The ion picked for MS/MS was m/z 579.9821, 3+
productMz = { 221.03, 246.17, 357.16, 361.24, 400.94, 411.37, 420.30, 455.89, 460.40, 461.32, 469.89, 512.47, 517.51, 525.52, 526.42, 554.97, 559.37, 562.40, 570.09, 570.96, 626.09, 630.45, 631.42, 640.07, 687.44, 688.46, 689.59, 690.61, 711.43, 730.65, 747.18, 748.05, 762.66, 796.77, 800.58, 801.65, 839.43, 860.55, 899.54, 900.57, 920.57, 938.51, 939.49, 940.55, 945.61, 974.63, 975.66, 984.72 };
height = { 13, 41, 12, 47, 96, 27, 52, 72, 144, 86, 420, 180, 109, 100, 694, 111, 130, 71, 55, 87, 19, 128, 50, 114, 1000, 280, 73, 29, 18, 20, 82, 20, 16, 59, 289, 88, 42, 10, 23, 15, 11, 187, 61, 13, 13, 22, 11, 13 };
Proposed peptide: GSIGHVC[Carbamidomethyl]QVIGAVVDVK (99%)
Chemical formula: C75H128N22O23S; Monoisotopic mass: 1736.9243 Da; Precursor mass error: +0.1 ppm; Matched intensity: 82%; Backbone bonds with an ion: 9 of 16; Order taken from the database: G1-Q8
Ions assigned: 246.17 is y2 | 361.24 is y3 | 400.94 is y8++ | 411.37 is b8-H2O++ | 420.30 is b8++ | 460.40 is y4 | 469.89 is b9++ | 517.51 is b10-H2O++ | 526.42 is b10++ | 554.97 is b11++ | 559.37 is y5 | 630.45 is y6 | 631.42 is y6 isotope | 640.07 is b13++ | 687.44 is y7 | 688.46 is y7 isotope | 747.18 is b15++ | 796.77 is b16++ | 800.58 is y8 | 801.65 is y8 isotope | 839.43 is b8 | 899.54 is y9 | 900.57 is y9 isotope | 938.51 is b9 | 939.49 is b9 isotope

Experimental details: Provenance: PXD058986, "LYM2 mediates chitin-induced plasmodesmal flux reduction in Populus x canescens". Organism(s): Populus tremula x Populus alba. The study asks whether poplar LYM2 paralogs and PcLYM2-2 splice variants are made as proteins and bind chitin. Leaf protein extracts of soil-grown grey poplar were enriched on chitin magnetic beads, and the pull-downs were separated by SDS-PAGE, digested in-gel and analysed by LC-MS/MS; there is no control group. Conditions of this sample: strain: INRA 717-1B4; material: leaf; extract: chitin bead affinity pull-down, SDS-PAGE gel slice in-gel tryptic digest. The digestion used trypsin. Note that the instrument was LTQ Orbitrap Velos. Fragment masses are of low resolution, good to about 0.5 m/z.